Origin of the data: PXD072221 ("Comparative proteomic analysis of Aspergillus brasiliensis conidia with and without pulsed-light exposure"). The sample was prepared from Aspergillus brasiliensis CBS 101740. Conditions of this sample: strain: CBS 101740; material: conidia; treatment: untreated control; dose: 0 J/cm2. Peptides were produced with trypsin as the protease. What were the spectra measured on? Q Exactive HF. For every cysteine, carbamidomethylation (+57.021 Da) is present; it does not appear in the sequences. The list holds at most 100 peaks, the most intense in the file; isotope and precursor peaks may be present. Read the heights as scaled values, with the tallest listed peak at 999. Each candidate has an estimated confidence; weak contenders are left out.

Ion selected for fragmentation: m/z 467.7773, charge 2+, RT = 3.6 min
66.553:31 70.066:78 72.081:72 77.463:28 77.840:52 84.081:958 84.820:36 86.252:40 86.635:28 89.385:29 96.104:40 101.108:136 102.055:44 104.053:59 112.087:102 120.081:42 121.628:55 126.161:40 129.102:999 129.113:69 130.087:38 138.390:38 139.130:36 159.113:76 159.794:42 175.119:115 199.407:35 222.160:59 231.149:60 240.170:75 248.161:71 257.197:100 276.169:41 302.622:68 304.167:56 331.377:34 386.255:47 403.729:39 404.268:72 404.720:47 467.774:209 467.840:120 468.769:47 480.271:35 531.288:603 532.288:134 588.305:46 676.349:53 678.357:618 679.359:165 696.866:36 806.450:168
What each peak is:
175.119  y1
531.288  y5
678.357  y6
806.450  y7
403.729  y7++
257.197  b2
404.268  b3
240.170  b2-NH3
386.255  b3-H2O
101.108  a1
467.774  p++
70.066  imm. P
84.081  imm. K-NH3
112.087  imm. R-NH3
120.081  imm. F
129.113  imm. R
532.288  y5 iso1
679.359  y6 iso1
Candidate peptides:
* KKFPTSAR | very strong, 99%
Modified residues: none; Molecular formula: C42H71N13O11; Theoretical neutral mass: 933.5396 Da; Precursor mass error: +0.5 ppm; Cleavages seen: 4 of 7; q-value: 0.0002; Protein match: BTB domain transcription factor (ASPBRDRAFT_178093, A0A1L9UKB6)